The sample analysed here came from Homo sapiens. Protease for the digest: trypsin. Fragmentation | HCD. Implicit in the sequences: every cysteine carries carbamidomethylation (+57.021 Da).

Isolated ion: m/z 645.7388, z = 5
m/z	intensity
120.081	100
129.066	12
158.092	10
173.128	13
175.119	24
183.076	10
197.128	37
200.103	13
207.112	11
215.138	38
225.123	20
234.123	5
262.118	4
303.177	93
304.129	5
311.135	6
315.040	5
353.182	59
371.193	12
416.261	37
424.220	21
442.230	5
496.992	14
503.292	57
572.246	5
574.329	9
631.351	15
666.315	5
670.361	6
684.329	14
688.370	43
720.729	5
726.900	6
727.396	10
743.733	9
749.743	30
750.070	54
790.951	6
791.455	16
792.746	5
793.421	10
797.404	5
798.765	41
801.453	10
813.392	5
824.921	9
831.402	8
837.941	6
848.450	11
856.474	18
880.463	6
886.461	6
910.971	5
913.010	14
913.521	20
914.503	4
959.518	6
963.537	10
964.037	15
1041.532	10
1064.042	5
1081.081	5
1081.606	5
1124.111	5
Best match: EIQAQNFFSSFTLMKLRHSSALGGASLGAR, secure
Mods: none
Molecular formula: C142H226N42O42S
Mass error: +0.5 ppm
Bond coverage: 21 of 29
From protein: N-acetyl-D-glucosamine kinase (NAGK, Q9UJ70)
Protein positions: 292-321
Neutral mass: 3223.658 Da
Stretches of unproven order: E1-Q3, Q5-N6, S10-F11, R17-S19, S20-A21, G28-A29
Identified fragments: {"120.081": "immonium F", "129.066": "GA internal", "158.092": "y1-NH3", "175.119": "y1", "200.103": "QA internal", "215.138": "a2", "225.123": "b2-H2O", "234.123": "NF-CO internal", "262.118": "NF internal", "303.177": "y3", "353.182": "b3-H2O", "371.193": "b3", "416.261": "y4", "424.220": "b4-H2O", "442.230": "b4", "503.292": "y5", "574.329": "y6", "631.351": "y7", "666.315": "b6-H2O", "670.361": "y14(2+)", "684.329": "b6", "688.370": "y8", "720.729": "y21(3+)", "726.900": "y15(2+)", "749.743": "y22(3+)", "790.951": "y16(2+)", "798.765": "y23(3+)", "801.453": "y9", "813.392": "b7-H2O", "831.402": "b7", "856.474": "y17(2+)", "913.010": "y18(2+)", "959.518": "y11", "963.537": "y19(2+)", "964.037": "y19(2+)+i", "1124.111": "y22(2+)"}